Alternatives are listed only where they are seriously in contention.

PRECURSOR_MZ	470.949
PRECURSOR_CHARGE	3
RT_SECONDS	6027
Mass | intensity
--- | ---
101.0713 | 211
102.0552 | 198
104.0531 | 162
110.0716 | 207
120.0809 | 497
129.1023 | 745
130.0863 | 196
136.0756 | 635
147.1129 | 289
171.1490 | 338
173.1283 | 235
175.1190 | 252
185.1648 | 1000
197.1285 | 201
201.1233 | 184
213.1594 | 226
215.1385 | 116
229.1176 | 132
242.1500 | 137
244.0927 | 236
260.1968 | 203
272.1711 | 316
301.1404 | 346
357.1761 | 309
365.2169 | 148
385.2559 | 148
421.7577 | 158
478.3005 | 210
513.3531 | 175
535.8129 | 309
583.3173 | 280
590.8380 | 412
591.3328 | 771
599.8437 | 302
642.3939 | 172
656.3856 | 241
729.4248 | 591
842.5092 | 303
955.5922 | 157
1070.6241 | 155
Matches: {"VLQDLLSEKLPR": "99%"}
Modified residues: none
Formula: C63H111N17O19
Intensity explained: 65%
Bond coverage: 11 of 11
Precursor neutral mass: 1409.825 Da
Order not fixed by the main ion series: none
Peaks accounted for: imm(Q) (101.0713), imm(E) (102.0552), internal LS-CO (173.1283), y1 (175.1190), a2 (185.1648), internal LS (201.1233), b2 (213.1594), internal DL (229.1176), internal LQ (242.1500), internal QD (244.0927), y2 (272.1711), internal LQD (357.1761), y6++ (365.2169), y3 (385.2559), y7++ (421.7577), y8++ (478.3005), y4 (513.3531), y9++ (535.8129), y10-H2O++ (590.8380), y10-NH3++ (591.3328), y10++ (599.8437), y5 (642.3939), y11++ (656.3856), y6 (729.4248), y7 (842.5092), y8 (955.5922), y9 (1070.6241)

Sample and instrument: The study covers Homo sapiens and Mus musculus. The proteins were cleaved with trypsin. The instrument was Q Exactive.